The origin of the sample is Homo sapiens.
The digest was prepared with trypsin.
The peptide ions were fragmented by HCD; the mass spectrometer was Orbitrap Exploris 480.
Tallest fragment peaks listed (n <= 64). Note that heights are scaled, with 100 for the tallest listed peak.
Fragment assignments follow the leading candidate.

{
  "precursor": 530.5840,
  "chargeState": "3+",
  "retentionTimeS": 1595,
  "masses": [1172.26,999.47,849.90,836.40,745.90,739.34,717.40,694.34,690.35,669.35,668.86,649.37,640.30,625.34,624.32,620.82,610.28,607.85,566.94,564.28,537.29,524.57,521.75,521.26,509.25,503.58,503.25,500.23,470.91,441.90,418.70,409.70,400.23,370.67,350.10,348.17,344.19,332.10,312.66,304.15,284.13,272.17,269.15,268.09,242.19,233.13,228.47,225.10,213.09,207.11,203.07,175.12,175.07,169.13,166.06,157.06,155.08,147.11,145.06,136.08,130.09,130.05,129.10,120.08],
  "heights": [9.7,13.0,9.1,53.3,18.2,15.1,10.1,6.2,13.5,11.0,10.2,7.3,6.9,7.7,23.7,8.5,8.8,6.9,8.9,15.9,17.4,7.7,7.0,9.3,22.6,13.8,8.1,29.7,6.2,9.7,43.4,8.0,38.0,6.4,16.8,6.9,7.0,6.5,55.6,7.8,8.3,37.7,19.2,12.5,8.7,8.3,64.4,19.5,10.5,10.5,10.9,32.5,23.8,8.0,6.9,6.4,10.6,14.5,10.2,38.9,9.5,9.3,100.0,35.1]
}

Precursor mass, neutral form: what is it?
That works out to 1588.730 Da: (m/z − 1.00728) × 3.

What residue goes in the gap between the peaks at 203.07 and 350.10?
A residue mass of 147.04, that of methionine (M) with oxidation, matches the observed gap of 147.03.

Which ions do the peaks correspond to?
136.08	Y immonium
175.07	a2
175.12	y1
203.07	b2
213.09	internal PD
225.10	internal SH
242.19	internal LK
269.15	y4++
272.17	y2
304.15	y5-NH3++
312.66	y5++
332.10	b3-H2O
350.10	b3
400.23	y3
409.70	y7-H2O++
418.70	y7++
500.23	y8++
509.25	precursor-CH4SO+++
524.57	precursor-H2O+++
537.29	y4
564.28	y9++
620.82	y10++
624.32	y5
690.35	b6-CH4SO
694.34	y11++
739.34	y6
836.40	y7
999.47	y8

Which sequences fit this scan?
DSM[+15.9949]LKYPDSHQPR [almost certain]

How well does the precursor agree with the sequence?
Compared with the calculated m/z (530.5841), the error amounts to -0.1 ppm.

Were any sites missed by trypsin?
1, after K5.

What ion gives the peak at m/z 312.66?
Peak at m/z 312.66, assigned y5++: the last 5 residues (SHQPR), charge 2+.

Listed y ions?
y1, y2, y3, y4, y5, y6, y7, y8, y9, y10 and y11.